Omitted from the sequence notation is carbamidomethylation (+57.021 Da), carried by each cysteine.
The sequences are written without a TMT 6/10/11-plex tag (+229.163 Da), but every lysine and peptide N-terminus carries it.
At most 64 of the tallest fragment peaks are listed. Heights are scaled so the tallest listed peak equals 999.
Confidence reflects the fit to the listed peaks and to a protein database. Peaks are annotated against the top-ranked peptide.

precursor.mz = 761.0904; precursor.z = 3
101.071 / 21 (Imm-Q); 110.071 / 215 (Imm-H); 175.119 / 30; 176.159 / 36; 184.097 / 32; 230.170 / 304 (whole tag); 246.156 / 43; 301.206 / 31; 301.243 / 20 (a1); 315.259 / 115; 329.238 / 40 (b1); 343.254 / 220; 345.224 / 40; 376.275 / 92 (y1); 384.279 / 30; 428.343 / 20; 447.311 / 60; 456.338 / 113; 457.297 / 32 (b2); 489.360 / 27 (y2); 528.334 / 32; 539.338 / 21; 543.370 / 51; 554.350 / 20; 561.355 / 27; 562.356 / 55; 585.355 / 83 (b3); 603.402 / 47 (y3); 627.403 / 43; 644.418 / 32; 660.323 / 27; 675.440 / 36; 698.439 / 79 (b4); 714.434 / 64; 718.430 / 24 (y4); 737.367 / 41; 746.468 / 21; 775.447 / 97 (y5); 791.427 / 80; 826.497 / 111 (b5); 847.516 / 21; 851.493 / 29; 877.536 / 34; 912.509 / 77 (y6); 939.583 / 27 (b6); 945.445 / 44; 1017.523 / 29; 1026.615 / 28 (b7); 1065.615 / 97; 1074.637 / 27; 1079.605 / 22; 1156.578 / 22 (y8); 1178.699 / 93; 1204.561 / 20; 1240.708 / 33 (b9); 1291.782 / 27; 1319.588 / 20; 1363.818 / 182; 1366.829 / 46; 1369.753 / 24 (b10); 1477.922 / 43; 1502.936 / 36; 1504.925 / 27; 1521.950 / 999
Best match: VQQLQISVDQ(deam)HGDNLK
Match confidence: 0.99
Modifications: deamidation on Q10; Monoisotopic mass: 2280.2480 Da; Intensity explained: 31%; Organism: Homo sapiens; Neutral mass: 2280.249 Da

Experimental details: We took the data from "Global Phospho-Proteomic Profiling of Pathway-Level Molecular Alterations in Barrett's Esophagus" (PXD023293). Species sampled: Homo sapiens. Conditions of this sample: material: esophageal biopsy; multiplexed: Barrett's esophagus, paired adjacent normal and non-Barrett's control biopsies. Proteins were subjected to digestion with trypsin. Instrument: Q Exactive HF-X. Charge deconvolution was applied to those fragments whose charge was readable.